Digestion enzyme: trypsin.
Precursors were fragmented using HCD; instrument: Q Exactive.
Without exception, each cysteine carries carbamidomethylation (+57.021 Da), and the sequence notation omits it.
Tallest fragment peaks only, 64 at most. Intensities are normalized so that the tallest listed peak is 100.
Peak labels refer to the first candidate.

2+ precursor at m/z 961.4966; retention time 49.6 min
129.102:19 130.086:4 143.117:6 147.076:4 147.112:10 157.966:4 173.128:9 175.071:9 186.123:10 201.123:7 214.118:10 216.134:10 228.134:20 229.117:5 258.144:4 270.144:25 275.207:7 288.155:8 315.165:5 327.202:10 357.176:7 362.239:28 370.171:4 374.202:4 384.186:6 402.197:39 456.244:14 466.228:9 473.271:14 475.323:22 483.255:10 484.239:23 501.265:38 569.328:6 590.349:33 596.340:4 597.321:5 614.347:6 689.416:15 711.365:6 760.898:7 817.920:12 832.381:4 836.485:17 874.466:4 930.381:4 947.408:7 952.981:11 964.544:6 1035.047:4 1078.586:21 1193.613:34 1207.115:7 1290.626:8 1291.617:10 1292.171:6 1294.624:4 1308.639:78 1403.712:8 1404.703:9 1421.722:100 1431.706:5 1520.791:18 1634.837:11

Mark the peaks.
147.112 -> y1 +K, 275.207 -> y2 +K, 362.239 -> y3 +S, 475.323 -> y4 +I, 590.349 -> y5 +D, 689.416 -> y6 +V, 836.485 -> y7 +F, 964.544 -> y8 +Q, 1078.586 -> y9 +N, 1193.613 -> y10 +D, 1308.639 -> y11 +D, 1421.722 -> y12 +L, 711.365 -> y12²⁺, 1520.791 -> y13 +V, 760.898 -> y13²⁺, 1634.837 -> y14 +N, 817.920 -> y14²⁺, 874.466 -> y15²⁺ +L, 175.071 -> b2 +SS, 288.155 -> b3 +L, 402.197 -> b4 +N, 501.265 -> b5 +V, 614.347 -> b6 +L, 129.102 -> y1-H2O, 130.086 -> y1-NH3, 1290.626 -> y11-H2O, 1291.617 -> y11-NH3, 1403.712 -> y12-H2O, 1404.703 -> y12-NH3, 270.144 -> b3-H2O, 384.186 -> b4-H2O, 483.255 -> b5-H2O, 484.239 -> b5-NH3, 596.340 -> b6-H2O, 147.076 -> a2, 374.202 -> a4, 473.271 -> a5, 952.981 -> p-NH3²⁺, 173.128 -> internal-SL-CO, 186.123 -> internal-NV-CO, 201.123 -> internal-SL, 214.118 -> internal-NV, 216.134 -> internal-SK, 228.134 -> internal-LN, 229.117 -> internal-LD, 315.165 -> internal-SLN, 327.202 -> internal-LNV

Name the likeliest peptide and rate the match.
1. SSLNVLDDNQFVDISKK: 99%

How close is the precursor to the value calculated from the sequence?
Error in ppm: -0.3 (calculated m/z 961.4969).